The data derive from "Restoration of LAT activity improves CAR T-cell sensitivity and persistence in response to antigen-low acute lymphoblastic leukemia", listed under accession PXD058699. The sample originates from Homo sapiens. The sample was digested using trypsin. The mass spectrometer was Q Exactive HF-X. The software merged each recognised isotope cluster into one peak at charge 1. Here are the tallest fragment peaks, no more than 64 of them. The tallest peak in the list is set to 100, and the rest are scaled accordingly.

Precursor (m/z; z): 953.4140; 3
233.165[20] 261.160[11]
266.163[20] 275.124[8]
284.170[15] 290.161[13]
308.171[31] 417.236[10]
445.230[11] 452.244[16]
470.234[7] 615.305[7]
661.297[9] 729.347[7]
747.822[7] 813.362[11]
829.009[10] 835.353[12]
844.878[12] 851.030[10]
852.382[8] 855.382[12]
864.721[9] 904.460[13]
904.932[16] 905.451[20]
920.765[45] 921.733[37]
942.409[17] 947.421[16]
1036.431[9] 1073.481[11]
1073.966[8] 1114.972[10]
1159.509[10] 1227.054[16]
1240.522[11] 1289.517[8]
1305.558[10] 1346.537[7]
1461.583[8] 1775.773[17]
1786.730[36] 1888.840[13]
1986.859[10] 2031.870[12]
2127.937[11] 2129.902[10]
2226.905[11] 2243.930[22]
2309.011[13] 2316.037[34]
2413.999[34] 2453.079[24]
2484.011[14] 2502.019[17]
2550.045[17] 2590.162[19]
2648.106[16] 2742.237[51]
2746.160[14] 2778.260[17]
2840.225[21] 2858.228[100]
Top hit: IGHHSTSDDSS[+79.9663]AYR[+6.0201]SVDEVNYWDK[+4.0251], speculative; IGHHSTSDDSSAYR[+6.0201]S[+79.9663]VDEVNYWDK[+4.0251], speculative; IGHHSTSDDS[+79.9663]SAYR[+6.0201]SVDEVNYWDK[+4.0251], speculative; IGHHST[+79.9663]SDDSSAYR[+6.0201]SVDEVNYWDK[+4.0251], speculative
The site of the modification is ambiguous.
Precursor neutral mass: 2857.220 Da
Matched peaks for the first candidate: 266.16 is y(2), 275.12 is internal-HH, 290.16 is b(3)-H2O, 308.17 is b(3), 417.24 is a(4), 445.23 is b(4), 452.24 is y(3), 470.23 is y(7)-H2O^2+, 615.31 is y(4), 729.35 is y(5), 844.88 is b(16)-H3PO4^2+, 851.03 is y(21)^3+, 1073.48 is b(20)-H3PO4^2+, 1227.05 is y(21)-H3PO4^2+, 1305.56 is b(23)-H3PO4^2+, 1786.73 is b(16), 2127.94 is y(18)-H3PO4, 2129.90 is b(19), 2226.91 is b(20)-NH3, 2243.93 is b(20), 2309.01 is b(21)-H3PO4, 2316.04 is y(20)-H3PO4, 2414.00 is y(20), 2453.08 is y(21)-H3PO4, 2590.16 is y(22)-H3PO4, 2858.23 is precursor